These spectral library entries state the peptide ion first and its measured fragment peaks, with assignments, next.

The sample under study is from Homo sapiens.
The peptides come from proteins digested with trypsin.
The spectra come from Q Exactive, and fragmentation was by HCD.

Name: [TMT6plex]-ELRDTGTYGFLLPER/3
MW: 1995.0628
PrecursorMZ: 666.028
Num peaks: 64
120.081 46 imm. F
136.076 37 imm. Y
175.119 80 y1
183.149 6
199.108 9 internal PE-CO
227.103 23 internal PE
230.170 100 cleaved tag
248.180 26
272.106 40
287.191 9
314.702 8 b3^2+
336.223 20
343.253 6
359.212 18 b1
363.703 8 b4-NH3^2+
365.239 8
368.159 6 internal YGF
372.216 17 b4^2+
372.280 8
376.277 44
384.188 50 y3-NH3
400.276 19
401.214 41 y3
472.298 7 b2
473.329 8
489.359 8
504.334 9
514.298 21 y4
611.368 7 b3-NH3
611.817 48 b9^2+
627.383 22 y5
633.380 7
643.362 8
651.354 21
660.024 15 parent-H2O^3+
671.355 46
685.351 51 b10^2+
699.441 7
726.397 8 b4-NH3
727.892 7
728.394 9
741.894 38 b11^2+
747.454 6
774.449 9 y6
799.438 8
819.434 22 y14^2+
828.480 7
831.471 37 y7
884.460 9 b6-NH3
911.467 8
919.479 8
919.977 19
932.538 7
994.534 17 y8
1059.596 18
1173.686 16
1176.690 19
1205.603 7 b9-NH3
1222.621 15 b9
1253.654 18 y11
1369.693 20 b10
1454.773 7
1817.642 6
1942.173 6
Match probability: 99%

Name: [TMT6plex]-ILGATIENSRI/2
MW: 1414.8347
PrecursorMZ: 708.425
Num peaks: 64
120.081 4
175.119 2
186.153 4
188.159 5
199.108 2
227.103 2
227.114 4
230.170 82 cleaved tag
248.181 9
271.176 6 y2-NH3
288.202 4 y2
315.260 29 a1
325.186 2
342.269 2
343.198 2 internal LGAT
343.254 43 b1
358.184 2 internal NSR
376.193 7
376.275 6
447.312 8
456.338 14 b2
473.274 2
489.278 11 y4
513.361 10 b3
556.402 2 a4
571.342 5
584.397 12 b4
618.320 5 y5
641.416 2
642.376 2
642.876 7 b10^2+
643.378 11 b10^2+ isotope
651.382 2
651.882 100
657.449 2 a5
667.433 8 b5-H2O
685.445 31 b5
686.403 2
699.416 4 parent-H2O^2+
719.369 2
731.406 4 y6
756.469 2
780.518 5 b6-H2O
798.528 9 b6
832.452 5 y7
847.421 9
870.506 6
903.487 4 y8
927.569 16 b7
960.510 34 y9
1041.610 5 b8
1073.595 38 y10
1128.629 5
1130.614 4
1144.631 7
1146.627 9
1148.638 9
1186.677 8
1241.692 2
1242.695 2
1243.693 2
1257.719 12
1259.714 26
1261.724 26
Match probability: 99%

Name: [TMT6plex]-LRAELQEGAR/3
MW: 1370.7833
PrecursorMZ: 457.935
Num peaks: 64
158.092 37 y1-NH3
175.119 66 y1
176.159 5
188.159 13
227.102 12
229.129 4 y2-NH3
230.170 100 cleaved tag
240.096 4 internal QE-H2O
246.155 4 y2
247.196 5
248.181 32
250.180 14 b2^2+
258.107 5 internal QE
280.220 57
286.150 10 y3-NH3
294.216 17
303.178 48 y3
315.258 6 a1
329.156 10
336.224 28
340.185 11
343.253 16 b1
350.221 45 b4^2+
393.266 11
400.273 4
406.762 5 b5^2+
407.265 42
415.275 11
430.298 13
432.219 39 y4
445.249 6
449.808 11
463.807 21
470.792 39 b6^2+
482.328 26 b2-NH3
512.800 4
513.340 5
521.314 17
525.369 10
535.314 27 b7^2+
542.267 6 y5-H2O
543.251 26 y5-NH3
553.365 40 b3-NH3
558.332 13
560.277 26 y5
563.824 47 b8^2+
571.348 10
585.344 6
587.426 5
599.321 5
600.331 8
606.861 14
607.370 43
607.827 17
608.328 21
673.365 24 y6
682.408 55 b4-NH3
784.431 48
795.488 5 b5-NH3
802.400 10 y7
812.515 5 b5
873.433 13 y8
1056.599 9
1058.567 4
Match probability: 99%

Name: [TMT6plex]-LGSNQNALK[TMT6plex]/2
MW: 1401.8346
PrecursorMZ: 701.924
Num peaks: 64
138.414 1
173.149 3
175.156 4
176.159 5
186.153 1
188.160 8
229.167 1
230.170 100 cleaved tag
230.187 1
243.108 2 internal NQ
248.180 4
313.243 1
315.259 20 a1
343.254 24 b1
359.249 2 y1-NH3
376.275 47 y1
400.275 9 b2
459.313 4 a3
473.328 6
487.308 8 b3
489.360 18 y2
504.333 1
515.219 1
538.187 1
560.396 12 y3
573.355 3 a4
601.350 15 b4
618.377 4
657.412 1 y4-NH3
674.438 12 y4
684.406 1
692.917 4 parent-H2O^2+
693.412 15 parent-NH3^2+
729.408 11 b5
785.473 4 y5-NH3
802.497 6 y5
815.458 4 a6
826.428 2 b6-NH3
842.454 1
843.451 17 b6
882.497 1
886.493 8 a7
897.468 2 b7-NH3
903.469 3
914.490 19 b7
916.543 5 y6
999.577 3 a8
1003.575 5 y7
1016.548 1
1027.575 15 b8
1043.571 3 y8-NH3
1045.585 5
1060.594 21 y8
1088.597 2
1156.655 2
1173.677 11
1209.689 1
1227.702 7
1228.689 14
1231.703 5
1244.722 8
1245.715 80
1248.725 19
1341.086 1
Match probability: 99%

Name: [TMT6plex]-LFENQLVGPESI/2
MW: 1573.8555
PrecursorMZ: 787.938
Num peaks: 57
120.081 5 imm. F
121.443 2
125.758 3
132.102 4 y1
136.076 5
155.082 32 internal GP
173.128 4
199.108 19 internal PE-CO
201.123 4 y2-H2O
219.133 5 y2
227.102 30 internal PE
230.170 42 cleaved tag
238.118 3
241.020 3
243.108 5 internal NQ
256.129 7
284.124 39 internal GPE
304.315 4
314.135 18 internal PES
315.259 6 a1
321.691 4
343.254 30 b1
353.145 9
365.716 4
371.156 18 internal GPES
376.275 22
383.193 4 internal VGPE
384.974 4
425.640 4
427.219 4 y4-H2O
445.230 6 y4
484.240 5 y5-H2O
490.321 35 b2
502.251 15 y5
525.452 5
575.333 4
591.372 4 a3
619.364 25 b3
665.876 5
693.836 5
733.408 41 b4
735.341 5
750.434 30
752.383 4
833.470 34 a5
847.425 5
861.466 100 b5
929.534 5
946.553 9 a6
957.525 5 b6-NH3
974.549 53 b6
1040.308 5
1073.622 15 b7
1254.923 6
1305.813 6
1326.677 5
1458.864 5
Match probability: 99%

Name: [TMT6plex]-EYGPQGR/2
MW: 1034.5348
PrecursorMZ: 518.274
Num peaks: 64
131.282 1
135.676 1
136.076 8 imm. Y
142.944 1
150.820 1
151.922 1
155.081 2 internal GP
158.092 13 y1-NH3
158.136 1
172.108 3
175.119 24 y1
175.514 1
176.160 3
180.889 1
188.160 3
215.114 4 y2-NH3
218.101 1
225.629 1
226.118 9 internal PQ
230.170 25 cleaved tag
230.742 1
232.141 4 y2
242.049 2
248.180 2
250.641 2
255.145 2
266.364 2
272.170 2
283.140 7 internal GPQ
290.720 2
300.165 2
317.408 1
325.161 3
331.217 11 a1
359.212 23 b1
360.076 2
376.275 2
380.191 3
397.219 3
423.199 3
432.230 2
440.224 7 y4-NH3
457.251 2 y4
478.782 5
494.281 9 a2
497.245 3 y5-NH3
514.026 2
514.273 13 y5
522.276 15 b2
537.866 2
579.297 81 b3
579.343 3
591.561 2
660.309 3 y6-NH3
677.336 27 y6
693.377 8
718.689 2
736.297 2
776.414 8 a5
804.409 14 b5
806.376 3
860.392 7
878.412 100
1029.184 2
Match probability: 95%